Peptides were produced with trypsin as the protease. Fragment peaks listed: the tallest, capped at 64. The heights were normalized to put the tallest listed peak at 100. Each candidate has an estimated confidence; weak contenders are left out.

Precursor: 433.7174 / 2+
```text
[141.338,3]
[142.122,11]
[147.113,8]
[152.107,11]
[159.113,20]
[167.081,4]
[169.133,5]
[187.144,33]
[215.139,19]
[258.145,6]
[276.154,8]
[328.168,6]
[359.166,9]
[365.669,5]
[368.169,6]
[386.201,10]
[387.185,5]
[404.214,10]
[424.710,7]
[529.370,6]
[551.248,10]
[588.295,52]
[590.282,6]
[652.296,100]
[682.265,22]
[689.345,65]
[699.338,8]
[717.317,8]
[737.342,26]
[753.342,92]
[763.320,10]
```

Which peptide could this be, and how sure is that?
LTTM[+15.9949]QEK
How sure: 99%

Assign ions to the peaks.
y1 147.113
a2 187.144
b2 215.139
y2-H2O 258.145
y2 276.154
y6-H2O++ 368.169
y3-H2O 386.201
y3-NH3 387.185
y3 404.214
p-H2O++ 424.710
y4 551.248
y5-CH4SO 588.295
y5 652.296
y6-CH4SO 689.345
y6 753.342

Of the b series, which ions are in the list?
b2.

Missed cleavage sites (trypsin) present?
No, none.

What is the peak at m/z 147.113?
m/z 147.113 is y1: the last residue (K), charge 1+.

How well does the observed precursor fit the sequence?
theoretical_mz=433.7180; error=-1.5 ppm.